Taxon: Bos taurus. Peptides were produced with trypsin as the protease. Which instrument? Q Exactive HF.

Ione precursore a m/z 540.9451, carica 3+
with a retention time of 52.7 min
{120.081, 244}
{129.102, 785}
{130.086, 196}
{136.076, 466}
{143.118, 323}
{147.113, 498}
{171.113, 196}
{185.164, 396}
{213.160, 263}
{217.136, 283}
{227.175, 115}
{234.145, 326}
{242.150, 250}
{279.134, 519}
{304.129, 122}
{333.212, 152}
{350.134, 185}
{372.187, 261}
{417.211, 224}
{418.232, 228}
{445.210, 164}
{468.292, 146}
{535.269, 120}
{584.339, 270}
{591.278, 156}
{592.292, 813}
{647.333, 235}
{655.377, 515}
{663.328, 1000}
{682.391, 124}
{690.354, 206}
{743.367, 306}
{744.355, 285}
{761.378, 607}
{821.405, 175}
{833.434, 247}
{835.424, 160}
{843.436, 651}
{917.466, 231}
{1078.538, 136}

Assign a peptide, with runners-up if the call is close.
EGYLQIGVNTQAAEK
Probability: 99%

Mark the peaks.
147.11 (y1); 418.23 (y4); 647.33 (y6); 917.47 (y9); 350.13 (b3); 591.28 (b5); 761.38 (b7); 129.10 (y1-H2O); 130.09 (y1-NH3); 372.19 (y7-H2O^2+); 445.21 (b4-H2O); 743.37 (b7-H2O); 744.36 (b7-NH3); 843.44 (b8-NH3); 535.27 (parent-NH3^3+); 136.08 (Imm-Y)

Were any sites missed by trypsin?
Zero missed sites.

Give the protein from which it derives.
Carboxylic ester hydrolase (BREH1, F6RL89), residues 524 to 538.

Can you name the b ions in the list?
b3, b5 and b7.

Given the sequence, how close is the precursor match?
Theory gives m/z 540.9458; the error is then -1.3 ppm.